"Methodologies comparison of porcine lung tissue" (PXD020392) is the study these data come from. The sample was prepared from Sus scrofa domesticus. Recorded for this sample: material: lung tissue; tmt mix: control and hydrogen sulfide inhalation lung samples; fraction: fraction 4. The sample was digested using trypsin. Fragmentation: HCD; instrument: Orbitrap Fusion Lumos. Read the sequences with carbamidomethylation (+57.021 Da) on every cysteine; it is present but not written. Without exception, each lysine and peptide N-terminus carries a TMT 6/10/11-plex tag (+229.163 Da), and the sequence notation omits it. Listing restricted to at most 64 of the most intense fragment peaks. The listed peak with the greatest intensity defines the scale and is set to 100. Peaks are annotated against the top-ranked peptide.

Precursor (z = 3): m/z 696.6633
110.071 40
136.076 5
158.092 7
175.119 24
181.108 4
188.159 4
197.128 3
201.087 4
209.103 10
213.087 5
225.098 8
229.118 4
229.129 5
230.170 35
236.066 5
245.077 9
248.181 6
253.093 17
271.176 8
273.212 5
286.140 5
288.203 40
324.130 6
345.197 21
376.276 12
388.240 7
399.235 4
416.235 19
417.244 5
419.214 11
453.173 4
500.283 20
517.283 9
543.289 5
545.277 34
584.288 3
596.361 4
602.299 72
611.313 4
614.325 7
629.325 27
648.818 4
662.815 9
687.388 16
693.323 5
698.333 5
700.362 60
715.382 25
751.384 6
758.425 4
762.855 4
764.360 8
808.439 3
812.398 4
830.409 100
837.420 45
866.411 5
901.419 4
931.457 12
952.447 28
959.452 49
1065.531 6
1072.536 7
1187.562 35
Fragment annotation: b6 at 830.409 | b4 at 602.299 | y6-64 at 700.362 | b7 at 959.452 | y7-64 at 837.420 | y2 at 288.203 | immonium H at 110.071 | b9 at 1187.562 | intact tag at 230.170 | b3 at 545.277 | y8-64 at 952.447 | y5-64 at 629.325 | b5 at 715.382 | y1 at 175.119 | b1 at 345.197 | y4-64 at 500.283 | b2 at 416.235 | int DH at 253.093 | a5 at 687.388 | a7 at 931.457 | int HA at 209.103 | int DE at 245.077 | a3 at 517.283 | b10(2+) at 662.815 | y6 at 764.360 | y2-17 at 271.176 | int DH-28 at 225.098 | y1-17 at 158.092 | a2 at 388.240 | b8 at 1072.536 | y9-64 at 1065.531 | int DHA at 324.130 | y3 at 417.244 | b11(2+) at 698.333 | y5 at 693.323 | int GLD at 286.140 | b12(2+) at 762.855 | int DHAE at 453.173 | int AE at 201.087 | b6-18 at 812.398 | int HA-28 at 181.108 | int LD at 229.118 | y7 at 901.419 | y3-18 at 399.235 | b4-18 at 584.288
Call: DAEGLDEIDHAEM[Oxidation]ELR
Assignment confidence: secure, 99%
Mods: oxidation on M13
Molecular formula: C83[13C]4H139N22[15N]O34S
Precursor error: +0.0 ppm
Bond coverage: 15 of 15
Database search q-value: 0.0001
Residues whose order the peaks leave open: none